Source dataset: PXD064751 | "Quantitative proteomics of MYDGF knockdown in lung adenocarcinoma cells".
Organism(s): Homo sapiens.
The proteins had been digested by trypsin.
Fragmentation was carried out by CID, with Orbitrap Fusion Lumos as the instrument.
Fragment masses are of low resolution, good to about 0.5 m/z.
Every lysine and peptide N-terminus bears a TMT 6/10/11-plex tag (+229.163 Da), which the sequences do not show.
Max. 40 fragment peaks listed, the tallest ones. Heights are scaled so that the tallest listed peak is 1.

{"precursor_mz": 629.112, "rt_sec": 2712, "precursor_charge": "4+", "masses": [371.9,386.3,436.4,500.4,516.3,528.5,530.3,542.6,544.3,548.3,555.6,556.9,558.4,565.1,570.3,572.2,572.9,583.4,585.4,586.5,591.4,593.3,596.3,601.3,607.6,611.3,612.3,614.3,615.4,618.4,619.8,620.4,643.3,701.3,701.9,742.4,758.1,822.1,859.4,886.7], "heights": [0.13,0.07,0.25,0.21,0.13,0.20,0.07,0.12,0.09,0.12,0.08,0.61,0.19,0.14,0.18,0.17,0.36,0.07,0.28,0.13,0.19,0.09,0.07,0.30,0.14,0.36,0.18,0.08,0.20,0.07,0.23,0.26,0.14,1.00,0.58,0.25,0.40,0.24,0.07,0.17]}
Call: AVATAVEQIYPFVFESRK
Confidence: 0.90
Alternative assignments: none
Intensity explained: 39%; Backbone bonds with an ion: 6 of 17; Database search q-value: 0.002; Source protein: TATA box-binding protein-like 1 (TBPL1, P62380); Residues the ladder does not order: A1-T4, Y10-K18
Peak assignments: 556.9 b9^2+; 572.2 b4; 591.4 y12^3+; 615.4 a5; 643.3 b5; 701.3 y9^2+; 742.4 b6; 758.1 y10^2+; 822.1 y11^2+; 886.7 y12^2+